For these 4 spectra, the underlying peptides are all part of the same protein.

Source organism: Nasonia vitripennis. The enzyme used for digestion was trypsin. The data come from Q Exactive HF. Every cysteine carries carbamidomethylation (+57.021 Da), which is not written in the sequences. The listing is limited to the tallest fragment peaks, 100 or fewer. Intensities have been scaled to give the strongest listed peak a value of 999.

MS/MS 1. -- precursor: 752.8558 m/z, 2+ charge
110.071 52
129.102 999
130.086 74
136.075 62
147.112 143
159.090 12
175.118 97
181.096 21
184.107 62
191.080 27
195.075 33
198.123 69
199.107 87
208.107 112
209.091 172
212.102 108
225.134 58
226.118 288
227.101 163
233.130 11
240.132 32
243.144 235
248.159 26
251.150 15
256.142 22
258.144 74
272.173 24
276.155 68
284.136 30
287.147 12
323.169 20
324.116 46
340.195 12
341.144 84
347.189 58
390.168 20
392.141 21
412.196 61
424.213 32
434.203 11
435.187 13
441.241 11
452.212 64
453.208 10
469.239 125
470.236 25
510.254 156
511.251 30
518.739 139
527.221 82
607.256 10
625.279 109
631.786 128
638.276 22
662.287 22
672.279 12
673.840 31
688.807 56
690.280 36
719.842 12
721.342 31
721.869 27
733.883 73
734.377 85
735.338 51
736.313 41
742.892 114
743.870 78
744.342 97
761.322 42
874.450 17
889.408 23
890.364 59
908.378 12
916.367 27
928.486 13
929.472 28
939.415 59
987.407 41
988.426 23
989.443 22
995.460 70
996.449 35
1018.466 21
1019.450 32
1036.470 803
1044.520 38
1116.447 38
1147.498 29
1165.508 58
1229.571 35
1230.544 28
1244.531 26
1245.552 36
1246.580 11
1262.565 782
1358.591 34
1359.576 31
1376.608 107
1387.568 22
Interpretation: KNPEPWQDYAEK
ID confidence: confident
Explained peaks: 147.112 [y_1], 276.155 [y_2], 347.189 [y_3], 510.254 [y_4], 625.279 [y_5], 939.415 [y_7], 1036.470 [y_8], 518.739 [y_8++], 1165.508 [y_9], 1262.565 [y_10], 631.786 [y_10++], 1376.608 [y_11], 688.807 [y_11++], 243.144 [b_2], 340.195 [b_3], 469.239 [b_4], 995.460 [b_8], 1358.591 [b_11], 129.102 [y_1-H2O], 130.086 [y_1-NH3], 258.144 [y_2-H2O], 736.313 [y_6-NH3], 1018.466 [y_8-H2O], 1019.450 [y_8-NH3], 1147.498 [y_9-H2O], 1359.576 [y_11-NH3], 225.134 [b_2-H2O], 226.118 [b_2-NH3], 323.169 [b_3-NH3], 452.212 [b_4-NH3], 735.338 [b_6-NH3], 441.241 [a_4], 744.342 [p-NH3++], 184.107 [int(NP-CO)], 199.107 [int(PE-CO)], 209.091 [int(PE-H2O)], 212.102 [int(NP)], 227.101 [int(PE)], 256.142 [int(PW-CO)], 284.136 [int(PW)], 341.144 [int(NPE)], 412.196 [int(PWQ)], 527.221 [int(PWQD)], 761.322 [int(PWQDYA)], 136.075 [imm Y], 159.090 [imm W]

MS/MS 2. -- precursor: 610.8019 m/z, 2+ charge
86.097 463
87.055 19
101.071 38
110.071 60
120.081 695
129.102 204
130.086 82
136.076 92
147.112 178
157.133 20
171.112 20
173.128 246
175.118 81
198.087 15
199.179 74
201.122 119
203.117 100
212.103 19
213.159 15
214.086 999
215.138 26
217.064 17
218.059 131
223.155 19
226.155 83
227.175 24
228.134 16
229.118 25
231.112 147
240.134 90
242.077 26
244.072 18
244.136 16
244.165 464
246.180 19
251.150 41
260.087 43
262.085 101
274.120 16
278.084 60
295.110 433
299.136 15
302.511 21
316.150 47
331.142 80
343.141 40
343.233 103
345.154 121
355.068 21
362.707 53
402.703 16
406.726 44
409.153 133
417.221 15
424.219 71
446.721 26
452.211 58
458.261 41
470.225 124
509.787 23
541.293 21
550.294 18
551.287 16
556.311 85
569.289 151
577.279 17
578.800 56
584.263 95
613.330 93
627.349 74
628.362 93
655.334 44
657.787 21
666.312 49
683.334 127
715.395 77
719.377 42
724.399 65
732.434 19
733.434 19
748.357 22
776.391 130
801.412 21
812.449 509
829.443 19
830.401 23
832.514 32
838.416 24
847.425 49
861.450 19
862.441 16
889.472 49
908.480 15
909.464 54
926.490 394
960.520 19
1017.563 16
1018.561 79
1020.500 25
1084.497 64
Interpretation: FM[Oxidation]NPSGLDVPK
ID confidence: confident
Explained peaks: 147.112 [y_1], 244.165 [y_2], 343.233 [y_3], 458.261 [y_4], 628.362 [y_6], 715.395 [y_7], 812.449 [y_8], 406.726 [y_8++], 926.490 [y_9], 295.110 [b_2], 409.153 [b_3], 129.102 [y_1-H2O], 130.086 [y_1-NH3], 226.155 [y_2-H2O], 908.480 [y_9-H2O], 909.464 [y_9-NH3], 231.112 [b_2-CH4SO], 345.154 [b_3-CH4SO], 578.800 [p-CH4SO++], 171.112 [int(GL)], 201.122 [int(LD-CO)], 212.103 [int(NP)], 229.118 [int(LD)], 262.085 [int(M[Oxidation]N)], 299.136 [int(NPS)], 470.225 [int(PSGLD)], 569.289 [int(PSGLDV)], 86.097 [imm L/I], 87.055 [imm N], 120.081 [imm F]
Apparently also in the isolation window: GCLLYGPPGTGK (2+), giving 218.059 [b_2], 331.142 [b_3], 556.311 [y_6], 613.330 [y_7], 776.391 [y_8], 889.472 [y_9]

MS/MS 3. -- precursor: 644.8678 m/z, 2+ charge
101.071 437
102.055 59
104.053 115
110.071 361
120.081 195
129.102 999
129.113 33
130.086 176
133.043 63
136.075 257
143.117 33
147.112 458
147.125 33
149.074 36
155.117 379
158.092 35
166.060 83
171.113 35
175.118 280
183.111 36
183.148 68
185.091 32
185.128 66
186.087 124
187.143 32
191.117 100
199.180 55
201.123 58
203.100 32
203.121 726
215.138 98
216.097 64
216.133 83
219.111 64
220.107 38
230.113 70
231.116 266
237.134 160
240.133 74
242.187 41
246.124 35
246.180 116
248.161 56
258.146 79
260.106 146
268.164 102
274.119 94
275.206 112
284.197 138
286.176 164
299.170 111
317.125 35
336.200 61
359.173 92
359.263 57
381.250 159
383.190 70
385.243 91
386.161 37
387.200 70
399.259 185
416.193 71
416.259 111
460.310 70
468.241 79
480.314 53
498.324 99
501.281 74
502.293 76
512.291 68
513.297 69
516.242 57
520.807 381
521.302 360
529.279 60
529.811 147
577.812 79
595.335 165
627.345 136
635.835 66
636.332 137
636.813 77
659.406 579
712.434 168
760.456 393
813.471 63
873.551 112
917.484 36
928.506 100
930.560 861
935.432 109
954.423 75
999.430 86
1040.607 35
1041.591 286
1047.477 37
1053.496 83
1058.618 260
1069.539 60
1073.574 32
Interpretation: VMQGLTPSSLKK
ID confidence: confident
Explained peaks: 147.112 [y_1], 275.206 [y_2], 659.406 [y_6], 760.456 [y_7], 930.560 [y_9], 1058.618 [y_10], 529.811 [y_10++], 595.335 [y_11++], 231.116 [b_2], 359.173 [b_3], 416.193 [b_4], 529.279 [b_5], 129.102 [y_1-H2O], 130.086 [y_1-NH3], 1040.607 [y_10-H2O], 1041.591 [y_10-NH3], 520.807 [y_10-H2O++], 521.302 [y_10-NH3++], 203.121 [a_2], 501.281 [a_5], 299.170 [int(QGL)], 317.125 [int(MQG)], 101.071 [imm Q], 104.053 [imm M]

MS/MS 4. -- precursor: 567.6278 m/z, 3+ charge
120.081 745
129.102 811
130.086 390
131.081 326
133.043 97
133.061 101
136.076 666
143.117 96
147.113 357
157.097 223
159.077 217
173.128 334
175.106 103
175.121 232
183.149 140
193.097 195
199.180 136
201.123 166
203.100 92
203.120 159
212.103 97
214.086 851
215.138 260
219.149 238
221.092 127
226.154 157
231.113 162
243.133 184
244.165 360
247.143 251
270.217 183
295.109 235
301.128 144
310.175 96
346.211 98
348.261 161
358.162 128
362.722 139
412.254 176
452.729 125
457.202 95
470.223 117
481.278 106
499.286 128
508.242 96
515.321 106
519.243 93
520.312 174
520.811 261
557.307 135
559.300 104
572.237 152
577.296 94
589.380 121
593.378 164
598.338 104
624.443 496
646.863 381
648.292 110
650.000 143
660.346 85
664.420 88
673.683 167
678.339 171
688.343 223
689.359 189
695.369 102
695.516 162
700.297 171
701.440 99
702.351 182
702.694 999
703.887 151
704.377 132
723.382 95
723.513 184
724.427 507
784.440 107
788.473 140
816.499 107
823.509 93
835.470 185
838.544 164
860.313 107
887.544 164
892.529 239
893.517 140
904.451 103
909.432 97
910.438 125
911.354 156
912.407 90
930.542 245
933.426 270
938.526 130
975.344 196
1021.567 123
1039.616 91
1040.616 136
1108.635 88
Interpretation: FM[Oxidation]NPSGLDVPKSPAPK
ID confidence: confident
Explained peaks: 147.113 [y_1], 244.165 [y_2], 412.254 [y_4], 499.286 [y_5], 724.427 [y_7], 362.722 [y_7++], 823.509 [y_8], 938.526 [y_9], 1108.635 [y_11], 598.338 [y_12++], 646.863 [y_13++], 703.887 [y_14++], 295.109 [b_2], 129.102 [y_1-H2O], 130.086 [y_1-NH3], 226.154 [y_2-H2O], 481.278 [y_5-H2O], 695.369 [y_14-NH3++], 231.113 [b_2-CH4SO], 470.223 [int(PSGLD)], 120.081 [imm F]

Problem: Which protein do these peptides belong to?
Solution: Uncharacterized protein (100113781, A0A7M6UW94).

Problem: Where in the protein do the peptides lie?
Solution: VMQGLTPSSLKK (2-13), KNPEPWQDYAEK (51-62), FMNPSGLDVPK (66-76), FMNPSGLDVPKSPAPK (66-81).

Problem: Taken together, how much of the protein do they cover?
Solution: Of the 82 residues in the protein, the peptides cover 40, or 49%.